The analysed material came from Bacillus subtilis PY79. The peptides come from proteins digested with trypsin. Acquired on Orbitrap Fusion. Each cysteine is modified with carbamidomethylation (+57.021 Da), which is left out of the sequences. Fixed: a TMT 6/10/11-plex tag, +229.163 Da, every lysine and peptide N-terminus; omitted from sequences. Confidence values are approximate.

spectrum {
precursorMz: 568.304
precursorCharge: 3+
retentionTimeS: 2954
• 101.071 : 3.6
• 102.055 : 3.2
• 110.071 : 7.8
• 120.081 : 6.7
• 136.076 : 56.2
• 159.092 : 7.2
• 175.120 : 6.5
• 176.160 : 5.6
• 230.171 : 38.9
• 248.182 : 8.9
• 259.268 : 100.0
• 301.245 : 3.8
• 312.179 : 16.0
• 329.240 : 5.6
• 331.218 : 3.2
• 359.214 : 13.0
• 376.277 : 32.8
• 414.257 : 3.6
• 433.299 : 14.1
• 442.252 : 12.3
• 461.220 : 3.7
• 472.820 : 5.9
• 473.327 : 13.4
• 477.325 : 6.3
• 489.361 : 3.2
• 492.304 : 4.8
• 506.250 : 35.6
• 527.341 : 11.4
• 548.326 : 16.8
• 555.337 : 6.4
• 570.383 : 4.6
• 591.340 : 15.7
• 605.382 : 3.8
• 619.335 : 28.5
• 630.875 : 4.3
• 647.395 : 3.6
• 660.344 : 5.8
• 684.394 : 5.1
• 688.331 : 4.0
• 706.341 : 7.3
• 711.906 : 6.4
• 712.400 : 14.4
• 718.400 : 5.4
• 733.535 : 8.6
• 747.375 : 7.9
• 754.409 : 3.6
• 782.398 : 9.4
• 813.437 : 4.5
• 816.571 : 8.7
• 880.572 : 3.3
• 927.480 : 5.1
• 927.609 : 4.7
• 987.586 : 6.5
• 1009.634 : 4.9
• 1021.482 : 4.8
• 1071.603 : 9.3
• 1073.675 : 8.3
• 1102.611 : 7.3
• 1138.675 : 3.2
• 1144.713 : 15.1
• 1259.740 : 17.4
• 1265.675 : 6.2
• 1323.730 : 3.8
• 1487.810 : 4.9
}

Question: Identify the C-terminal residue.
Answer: Residue: lysine (K).

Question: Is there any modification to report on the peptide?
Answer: Negative.

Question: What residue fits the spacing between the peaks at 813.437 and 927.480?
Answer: The spacing comes out at 114.043. That corresponds to asparagine (N), residue mass 114.043.

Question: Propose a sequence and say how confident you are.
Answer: VYGYTNEVDGK (very likely, 90%)

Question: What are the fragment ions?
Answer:
102.055  Imm-E
136.076  Imm-Y
230.171  intact tag
301.245  a1
329.240  b1
376.277  y1
433.299  y2
492.304  b2
548.326  y3
647.395  y4
813.437  b5
927.480  b6

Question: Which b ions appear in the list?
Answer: b1, b2, b5 and b6.

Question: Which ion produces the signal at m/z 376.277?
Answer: m/z 376.277 represents y1, namely the last residue (K), charge 1+.